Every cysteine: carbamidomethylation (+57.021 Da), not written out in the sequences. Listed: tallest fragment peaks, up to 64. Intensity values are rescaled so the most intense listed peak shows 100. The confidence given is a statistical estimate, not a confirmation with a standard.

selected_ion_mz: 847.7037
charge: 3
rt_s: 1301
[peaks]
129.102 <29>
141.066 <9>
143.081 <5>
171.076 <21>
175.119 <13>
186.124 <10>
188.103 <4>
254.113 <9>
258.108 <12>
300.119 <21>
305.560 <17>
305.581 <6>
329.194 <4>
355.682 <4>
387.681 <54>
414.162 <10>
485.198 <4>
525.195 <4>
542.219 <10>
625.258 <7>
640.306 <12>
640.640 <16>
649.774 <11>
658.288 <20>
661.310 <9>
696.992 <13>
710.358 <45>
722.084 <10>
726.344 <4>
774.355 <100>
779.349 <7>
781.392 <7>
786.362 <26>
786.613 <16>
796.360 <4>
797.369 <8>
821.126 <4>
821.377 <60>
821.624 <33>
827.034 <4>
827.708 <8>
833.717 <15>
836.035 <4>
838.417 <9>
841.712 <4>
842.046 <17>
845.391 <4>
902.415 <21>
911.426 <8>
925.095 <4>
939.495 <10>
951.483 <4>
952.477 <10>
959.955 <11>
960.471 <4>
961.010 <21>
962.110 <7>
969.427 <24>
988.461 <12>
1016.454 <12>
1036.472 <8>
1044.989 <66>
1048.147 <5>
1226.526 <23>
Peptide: GDAGP[+15.9949]AGP[+15.9949]KGEP[+15.9949]GSP[+15.9949]GENGAP[+15.9949]GQM[+15.9949]GPR
Probability: 30%
Lower-ranked matches: GDAGP[+15.9949]AGP[+15.9949]KGEP[+15.9949]GSP[+15.9949]GENGAP[+15.9949]GQMGP[+15.9949]R, 5%; something else, 65%
The fragments leave the site open.
Ions assigned under the best match: y1 (175.119), int. P[+15.9949]GS (258.108), int. GEP[+15.9949] (300.119), y3 (329.194), y7-CH4SO²⁺ (355.682), y7²⁺ (387.681), b5 (414.162), b6 (485.198), b7 (542.219), y13-NH3²⁺ (649.774), y13²⁺ (658.288), y6 (661.310), y7-CH4SO (710.358), y7 (774.355), y8-CH4SO (781.392), y9-CH4SO (838.417), y8 (845.391), y9 (902.415), b11 (969.427), y10 (1016.454), b14 (1226.526)

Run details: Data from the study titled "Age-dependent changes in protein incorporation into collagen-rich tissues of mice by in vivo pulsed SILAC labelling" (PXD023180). Organism(s): Mus musculus. Digestion: trypsin. Dissociation method: HCD.